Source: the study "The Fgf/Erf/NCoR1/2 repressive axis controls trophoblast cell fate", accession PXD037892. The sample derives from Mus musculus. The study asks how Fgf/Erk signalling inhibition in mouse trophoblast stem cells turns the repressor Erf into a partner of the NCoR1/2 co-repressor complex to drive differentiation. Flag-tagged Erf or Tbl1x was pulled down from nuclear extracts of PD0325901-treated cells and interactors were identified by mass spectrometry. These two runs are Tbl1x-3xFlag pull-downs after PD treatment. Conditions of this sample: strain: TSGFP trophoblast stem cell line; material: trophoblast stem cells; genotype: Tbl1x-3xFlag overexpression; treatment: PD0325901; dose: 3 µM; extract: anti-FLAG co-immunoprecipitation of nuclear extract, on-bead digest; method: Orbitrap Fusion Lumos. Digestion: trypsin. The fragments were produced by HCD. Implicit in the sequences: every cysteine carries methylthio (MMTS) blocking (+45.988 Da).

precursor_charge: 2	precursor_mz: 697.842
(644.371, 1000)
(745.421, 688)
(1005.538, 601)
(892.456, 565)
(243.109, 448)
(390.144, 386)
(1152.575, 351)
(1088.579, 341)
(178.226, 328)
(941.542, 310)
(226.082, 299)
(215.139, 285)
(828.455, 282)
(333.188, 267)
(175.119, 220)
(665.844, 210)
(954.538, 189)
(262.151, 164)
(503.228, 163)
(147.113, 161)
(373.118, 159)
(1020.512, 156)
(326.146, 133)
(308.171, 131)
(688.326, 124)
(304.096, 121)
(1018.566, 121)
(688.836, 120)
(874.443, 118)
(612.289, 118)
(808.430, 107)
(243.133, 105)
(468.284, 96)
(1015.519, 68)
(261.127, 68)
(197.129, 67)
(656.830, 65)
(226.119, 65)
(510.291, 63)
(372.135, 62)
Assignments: 175.119 [y1]; 197.129 [internal-TL-H2O]; 215.139 [internal-TL]; 226.082 [b2-NH3]; 243.109 [b2]; 261.127 [internal-M(ox)L]; 262.151 [y2]; 326.146 [b3-CH4SO]; 333.188 [y3]; 372.135 [b3-H2O]; 373.118 [b3-NH3]; 390.144 [b3]; 503.228 [b4]; 644.371 [y6]; 665.844 [p-CH4SO 2+]; 688.836 [p-H2O 2+]; 745.421 [y7]; 828.455 [y8-CH4SO]; 874.443 [y8-H2O]; 892.456 [y8]; 941.542 [y9-CH4SO]; 1005.538 [y9]; 1088.579 [y10-CH4SO]; 1152.575 [y10]
Candidates, best first:
#1 NQM(ox)LM(ox)TPTLASR (99%)
Modifications: oxidation on M3 and oxidation on M5; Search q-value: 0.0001; Species: Mus musculus; Measured neutral mass: 1393.669 Da